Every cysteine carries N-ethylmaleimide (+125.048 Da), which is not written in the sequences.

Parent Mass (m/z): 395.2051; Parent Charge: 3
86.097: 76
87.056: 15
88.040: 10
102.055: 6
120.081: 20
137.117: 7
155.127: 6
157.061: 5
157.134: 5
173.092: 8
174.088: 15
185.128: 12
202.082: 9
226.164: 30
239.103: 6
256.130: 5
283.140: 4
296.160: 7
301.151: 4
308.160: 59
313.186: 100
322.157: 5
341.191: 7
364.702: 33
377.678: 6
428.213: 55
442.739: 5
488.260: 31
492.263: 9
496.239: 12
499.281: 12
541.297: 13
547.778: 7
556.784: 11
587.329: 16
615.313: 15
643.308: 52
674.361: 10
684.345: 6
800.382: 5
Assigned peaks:
185.128	y1 +R[Label:13C(6)15N(4)]
313.186	y2 +Q
428.213	y3 +D
541.297	y4 +I
492.263	y7^2+ +R[Label:13C(6)15N(4)]EF
556.784	y8^2+ +E
496.239	b4
643.308	b5 +F
322.157	b5^2+
296.160	y2-NH3
800.382	y6-NH3
547.778	y8-H2O^2+
173.092	a2
615.313	a5
86.097	Imm-L/I
88.040	Imm-D
102.055	Imm-E
120.081	Imm-F
Match: AER[Label:13C(6)15N(4)]EFIDQR[Label:13C(6)15N(4)]
Confidence in the match: 99%
Formula: C37[13C]12H78N8[15N]8O17
Calculated mass: 1182.5896 Da
Mass error: +3.2 ppm
Intensity explained: 59%
Backbone bonds with an ion: 7 of 8
Taxon: Drosophila melanogaster
Residues the ladder does not order: R3-E4

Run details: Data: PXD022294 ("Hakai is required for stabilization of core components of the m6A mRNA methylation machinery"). Biological source: Drosophila melanogaster. Sample conditions: strain: S2R+; material: cells; silac mix: Hakai knockdown (heavy) vs lacZ control knockdown (light), forward. The proteins were cleaved with trypsin. Data were collected with HCD fragmentation on Q Exactive Plus.